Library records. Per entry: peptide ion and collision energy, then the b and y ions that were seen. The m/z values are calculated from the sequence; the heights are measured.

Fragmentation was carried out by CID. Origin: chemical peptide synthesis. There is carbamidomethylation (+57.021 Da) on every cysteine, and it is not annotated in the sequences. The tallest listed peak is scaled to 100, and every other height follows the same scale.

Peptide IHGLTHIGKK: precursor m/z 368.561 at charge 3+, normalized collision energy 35
```text
427.27 (I=100) (y8^2)
251.15 (I=37) (b2)
495.80 (I=34) (y9^2)
330.18 (I=18) (b6^2)
479.29 (I=16) (b9^2)
332.23 (I=15) (y3)
445.31 (I=11) (y4)
223.16 (I=7) (y4^2)
342.21 (I=6) (y6^2)
386.73 (I=6) (b7^2)
147.11 (I=5) (y1)
308.17 (I=4) (b3)
659.36 (I=4) (b6)
522.30 (I=3) (b5)
291.69 (I=2) (y5^2)
398.76 (I=2) (y7^2)
275.21 (I=1) (y2)
211.13 (I=1) (b4^2)
772.45 (I=1) (b7)
582.37 (I=1) (y5)
683.42 (I=1) (y6)
138.11 (I=1) (y2^2)
829.47 (I=1) (b8)
853.53 (I=1) (y8)
796.50 (I=1) (y7)
```

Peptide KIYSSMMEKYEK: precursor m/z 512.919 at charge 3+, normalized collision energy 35
```text
704.83 (I=100) (y11^2)
648.29 (I=92) (y10^2)
696.36 (I=19) (y5)
566.75 (I=14) (y9^2)
567.31 (I=14) (y4)
710.35 (I=11) (b6)
695.82 (I=10) (b11^2)
827.40 (I=7) (y6)
439.22 (I=7) (y3)
414.20 (I=5) (y6^2)
579.31 (I=3) (b5)
970.44 (I=3) (b8)
1132.50 (I=3) (y9)
523.24 (I=2) (y8^2)
841.39 (I=2) (b7)
631.30 (I=2) (b10^2)
284.16 (I=2) (y4^2)
276.16 (I=2) (y2)
242.19 (I=1) (b2)
421.20 (I=1) (b7^2)
479.72 (I=1) (y7^2)
958.44 (I=1) (y7)
147.11 (I=1) (y1)
1045.47 (I=1) (y8)
492.28 (I=1) (b4)
405.25 (I=1) (b3)
348.68 (I=1) (y5^2)
1098.53 (I=1) (b9)
1295.56 (I=1) (y10)
203.13 (I=1) (b3^2)
290.16 (I=1) (b5^2)
1261.60 (I=1) (b10)
```

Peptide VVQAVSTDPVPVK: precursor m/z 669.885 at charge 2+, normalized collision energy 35
```text
842.46 (I=100) (y8)
343.23 (I=68) (y3)
996.54 (I=65) (b10)
570.82 (I=43) (y11^2)
497.31 (I=42) (b5)
539.36 (I=31) (y5)
755.43 (I=31) (y7)
941.53 (I=28) (y9)
398.24 (I=28) (b4)
654.38 (I=24) (y6)
1012.57 (I=24) (y10)
800.41 (I=22) (b8)
327.69 (I=15) (y6^2)
584.34 (I=14) (b6)
1192.66 (I=13) (b12)
1140.63 (I=6) (y11)
685.39 (I=4) (b7)
620.35 (I=3) (y12^2)
897.47 (I=1) (b9)
442.30 (I=1) (y4)
1093.59 (I=1) (b11)
471.27 (I=1) (y9^2)
421.73 (I=1) (y8^2)
506.79 (I=1) (y10^2)
378.22 (I=1) (y7^2)
1239.69 (I=1) (y12)
```

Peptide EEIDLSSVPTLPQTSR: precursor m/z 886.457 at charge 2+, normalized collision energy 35
```text
899.49 (I=100) (y8)
588.31 (I=26) (y5)
873.42 (I=21) (b8)
1172.63 (I=7) (y11)
998.56 (I=6) (y9)
1184.60 (I=6) (b11)
1085.59 (I=5) (y10)
701.39 (I=2) (y6)
600.29 (I=2) (b5)
774.35 (I=2) (b7)
687.32 (I=2) (b6)
487.20 (I=1) (b4)
802.44 (I=1) (y7)
1285.71 (I=1) (y12)
757.41 (I=1) (y14^2)
1400.74 (I=1) (y13)
1071.52 (I=1) (b10)
643.36 (I=1) (y12^2)
372.18 (I=1) (b3)
1510.76 (I=1) (b14)
363.20 (I=1) (y3)
1597.80 (I=1) (b15)
970.47 (I=1) (b9)
821.94 (I=1) (y15^2)
1409.72 (I=1) (b13)
259.09 (I=1) (b2)
1281.66 (I=1) (b12)
491.26 (I=1) (y4)
262.15 (I=1) (y2)
543.30 (I=1) (y10^2)
450.25 (I=1) (y8^2)
1513.82 (I=1) (y14)
1642.86 (I=1) (y15)
```

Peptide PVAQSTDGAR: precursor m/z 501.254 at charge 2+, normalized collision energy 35
```text
805.38 (I=100) (y8)
483.26 (I=90) (b5)
606.28 (I=37) (y6)
303.18 (I=26) (y3)
197.13 (I=24) (b2)
734.34 (I=20) (y7)
699.33 (I=20) (b7)
519.25 (I=19) (y5)
396.22 (I=14) (b4)
268.17 (I=12) (b3)
452.73 (I=11) (y9^2)
175.12 (I=8) (y1)
904.45 (I=8) (y9)
418.20 (I=7) (y4)
584.30 (I=5) (b6)
246.16 (I=4) (y2)
827.39 (I=2) (b9)
260.13 (I=2) (y5^2)
756.35 (I=1) (b8)
```

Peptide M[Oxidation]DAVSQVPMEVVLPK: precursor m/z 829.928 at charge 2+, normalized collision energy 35
```text
912.52 (I=100) (y8)
1226.68 (I=64) (y11)
747.33 (I=44) (b7)
1011.59 (I=36) (y9)
1415.69 (I=27) (b13)
1302.61 (I=26) (b12)
1139.65 (I=20) (y10)
648.27 (I=20) (b6)
815.47 (I=15) (y7)
1325.75 (I=14) (y12)
756.41 (I=13) (y14^2)
433.18 (I=13) (b4)
334.11 (I=12) (b3)
357.25 (I=9) (y3)
698.90 (I=9) (y13^2)
244.17 (I=8) (y2)
1512.74 (I=8) (b14)
684.43 (I=7) (y6)
1396.79 (I=7) (y13)
570.33 (I=6) (y10^2)
975.43 (I=6) (b9)
1203.54 (I=5) (b11)
555.39 (I=4) (y5)
663.38 (I=4) (y12^2)
456.32 (I=4) (y4)
1104.47 (I=4) (b10)
263.07 (I=4) (b2)
520.21 (I=3) (b5)
1511.81 (I=3) (y14)
506.30 (I=2) (y9^2)
844.39 (I=1) (b8)
408.24 (I=1) (y7^2)
```

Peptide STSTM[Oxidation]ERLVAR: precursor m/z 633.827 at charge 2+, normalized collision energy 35
```text
614.41 (I=100) (y5)
1092.54 (I=97) (b10)
307.71 (I=69) (y5^2)
458.31 (I=61) (y4)
1021.50 (I=47) (b9)
539.79 (I=37) (y9^2)
809.35 (I=31) (b7)
922.43 (I=26) (b8)
246.16 (I=26) (y2)
590.31 (I=25) (y10^2)
496.27 (I=20) (y8^2)
345.22 (I=18) (y3)
372.23 (I=14) (y6^2)
991.54 (I=14) (y8)
743.45 (I=11) (y6)
461.72 (I=10) (b8^2)
511.25 (I=10) (b9^2)
653.24 (I=10) (b6)
276.12 (I=9) (b3)
405.18 (I=8) (b7^2)
524.20 (I=6) (b5)
189.09 (I=4) (b2)
377.17 (I=3) (b4)
890.49 (I=2) (y7)
1179.61 (I=1) (y10)
1078.57 (I=1) (y9)
```

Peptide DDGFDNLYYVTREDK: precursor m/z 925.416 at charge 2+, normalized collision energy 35
```text
810.39 (I=100) (y13^2)
867.90 (I=56) (y14^2)
1073.53 (I=28) (y8)
650.83 (I=26) (y10^2)
910.46 (I=25) (y7)
648.33 (I=17) (y5)
747.40 (I=15) (y6)
1300.65 (I=12) (y10)
777.30 (I=8) (b7)
1186.61 (I=7) (y9)
1588.69 (I=7) (b13)
1703.72 (I=7) (b14)
708.34 (I=5) (y11^2)
547.28 (I=5) (y4)
1415.68 (I=5) (y11)
550.18 (I=3) (b5)
1103.43 (I=3) (b9)
1202.50 (I=2) (b10)
1459.65 (I=2) (b12)
781.88 (I=2) (y12^2)
664.22 (I=2) (b6)
730.33 (I=2) (b12^2)
537.27 (I=2) (y8^2)
435.15 (I=2) (b4)
391.18 (I=2) (y3)
940.37 (I=2) (b8)
852.36 (I=1) (b14^2)
262.14 (I=1) (y2)
1303.55 (I=1) (b11)
288.08 (I=1) (b3)
1562.75 (I=1) (y12)
```

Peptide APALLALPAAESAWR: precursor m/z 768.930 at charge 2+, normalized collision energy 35
```text
887.44 (I=100) (y8)
650.42 (I=43) (b7)
1071.56 (I=24) (y10)
1000.52 (I=24) (y9)
537.34 (I=17) (b6)
466.30 (I=10) (b5)
1184.64 (I=8) (y11)
889.55 (I=4) (b10)
353.22 (I=3) (b4)
519.27 (I=2) (y4)
395.70 (I=2) (y7^2)
790.38 (I=2) (y7)
719.35 (I=2) (y6)
648.31 (I=2) (y5)
649.37 (I=1) (y12^2)
1018.59 (I=1) (b11)
1297.73 (I=1) (y12)
818.51 (I=1) (b9)
747.48 (I=1) (b8)
1368.76 (I=1) (y13)
240.13 (I=1) (b3)
733.41 (I=1) (y14^2)
361.20 (I=1) (y2)
432.24 (I=1) (y3)
1362.74 (I=1) (b14)
1176.66 (I=1) (b13)
1105.63 (I=1) (b12)
684.89 (I=1) (y13^2)
500.76 (I=1) (y9^2)
444.22 (I=1) (y8^2)
592.82 (I=1) (y11^2)
```

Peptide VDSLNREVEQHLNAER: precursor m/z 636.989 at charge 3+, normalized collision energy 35
```text
602.33 (I=100) (y5)
847.93 (I=84) (y14^2)
489.24 (I=84) (y4)
739.38 (I=55) (y6)
654.32 (I=52) (b11^2)
905.45 (I=51) (y15^2)
1042.52 (I=44) (b9)
710.86 (I=37) (b12^2)
867.92 (I=37) (b15^2)
548.28 (I=32) (y9^2)
1170.57 (I=31) (b10)
814.41 (I=26) (b7)
747.87 (I=26) (y12^2)
370.20 (I=21) (y6^2)
804.42 (I=18) (y13^2)
767.88 (I=18) (b13^2)
913.47 (I=16) (b8)
612.80 (I=13) (y10^2)
434.23 (I=13) (y7^2)
803.40 (I=11) (b14^2)
375.20 (I=9) (y3)
996.49 (I=9) (y8)
585.79 (I=9) (b10^2)
690.85 (I=7) (y11^2)
498.75 (I=6) (y8^2)
529.26 (I=5) (b5)
215.10 (I=4) (b2)
302.13 (I=4) (b3)
407.71 (I=3) (b7^2)
521.76 (I=3) (b9^2)
457.24 (I=3) (b8^2)
685.36 (I=3) (b6)
1095.55 (I=1) (y9)
245.12 (I=1) (y4^2)
343.19 (I=1) (b6^2)
415.22 (I=1) (b4)
304.16 (I=1) (y2)
1307.63 (I=1) (b11)
1420.72 (I=1) (b12)
1224.60 (I=1) (y10)
```

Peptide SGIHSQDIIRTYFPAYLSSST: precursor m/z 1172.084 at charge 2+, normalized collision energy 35
```text
1518.77 (I=100) (b13)
982.01 (I=48) (b17^2)
825.40 (I=35) (y8)
1371.70 (I=32) (b12)
925.47 (I=26) (b16^2)
972.47 (I=22) (y9)
1392.68 (I=16) (y12)
1107.59 (I=16) (b10)
951.49 (I=12) (b9)
1686.86 (I=11) (b15)
843.93 (I=10) (b15^2)
759.89 (I=9) (b13^2)
1069.04 (I=9) (b19^2)
1043.52 (I=8) (y18^2)
838.41 (I=8) (b8)
1505.76 (I=7) (y13)
1618.85 (I=7) (y14)
725.32 (I=7) (b7)
1112.56 (I=7) (b20^2)
1849.92 (I=7) (b16)
1208.64 (I=7) (b11)
1135.53 (I=6) (y10)
1948.97 (I=4) (y17)
808.41 (I=4) (b14^2)
1128.57 (I=4) (y20^2)
1733.87 (I=4) (y15)
657.31 (I=3) (y6)
1100.06 (I=3) (y19^2)
395.20 (I=3) (b4)
686.35 (I=2) (b12^2)
1861.93 (I=2) (y16)
1615.82 (I=2) (b14)
1236.58 (I=2) (y11)
482.24 (I=2) (b5)
610.29 (I=2) (b6)
728.35 (I=2) (y7)
867.44 (I=1) (y15^2)
494.25 (I=1) (y5)
753.39 (I=1) (y13^2)
604.82 (I=1) (b11^2)
809.93 (I=1) (y14^2)
1963.01 (I=1) (b17)
554.30 (I=1) (b10^2)
381.16 (I=1) (y4)
```

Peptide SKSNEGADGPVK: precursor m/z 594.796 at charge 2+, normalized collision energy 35
```text
973.46 (I=100) (y10)
400.26 (I=88) (y4)
789.34 (I=70) (b8)
586.32 (I=47) (y6)
643.34 (I=42) (y7)
886.43 (I=24) (y9)
216.13 (I=19) (b2)
515.28 (I=18) (y5)
772.38 (I=17) (y8)
1042.48 (I=15) (b11)
551.28 (I=14) (y11^2)
546.25 (I=9) (b5)
674.31 (I=4) (b7)
487.23 (I=4) (y10^2)
303.17 (I=3) (b3)
343.23 (I=3) (y3)
846.36 (I=3) (b9)
417.21 (I=2) (b4)
521.74 (I=1) (b11^2)
472.21 (I=1) (b10^2)
246.18 (I=1) (y2)
943.41 (I=1) (b10)
603.27 (I=1) (b6)
423.68 (I=1) (b9^2)
395.17 (I=1) (b8^2)
302.14 (I=1) (b6^2)
386.70 (I=1) (y8^2)
322.17 (I=1) (y7^2)
1101.55 (I=1) (y11)
```